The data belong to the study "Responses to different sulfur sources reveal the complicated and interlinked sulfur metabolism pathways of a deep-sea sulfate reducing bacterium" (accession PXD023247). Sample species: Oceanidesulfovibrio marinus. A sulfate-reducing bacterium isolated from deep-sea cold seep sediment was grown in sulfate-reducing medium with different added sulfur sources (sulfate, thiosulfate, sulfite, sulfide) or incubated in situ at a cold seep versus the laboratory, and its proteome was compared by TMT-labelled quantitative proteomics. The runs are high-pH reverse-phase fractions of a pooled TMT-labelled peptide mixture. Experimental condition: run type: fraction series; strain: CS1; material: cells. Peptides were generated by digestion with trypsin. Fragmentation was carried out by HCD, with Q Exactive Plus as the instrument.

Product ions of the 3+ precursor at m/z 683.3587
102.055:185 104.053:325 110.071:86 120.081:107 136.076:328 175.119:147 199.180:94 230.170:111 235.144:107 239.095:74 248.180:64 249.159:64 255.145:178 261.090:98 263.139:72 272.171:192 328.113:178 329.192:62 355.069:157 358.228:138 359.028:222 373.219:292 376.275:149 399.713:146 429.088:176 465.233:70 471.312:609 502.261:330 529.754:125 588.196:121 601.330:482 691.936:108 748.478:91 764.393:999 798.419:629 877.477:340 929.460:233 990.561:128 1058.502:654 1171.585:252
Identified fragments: 102.055 Imm-E, 104.053 Imm-M, 136.076 Imm-Y, 175.119 y1, 230.170 cleaved tag, 235.144 internal YV-28, 255.145 y2-17, 261.090 internal ME, 263.139 internal YV, 272.171 y2, 328.113 internal PDD, 358.228 b1, 373.219 y3, 471.312 b2, 502.261 y4, 588.196 internal PDDME, 601.330 y5, 764.393 y6, 798.419 b5, 877.477 y7, 929.460 b6, 990.561 y8, 1058.502 b7, 1171.585 b8
Putative peptide: (+229.16)-QIPDDMELIYVETPR - 99%
Molecular formula: C88[13C]4H147N20[15N]O29S
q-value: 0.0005
Order not shown by the fragments: P3-D5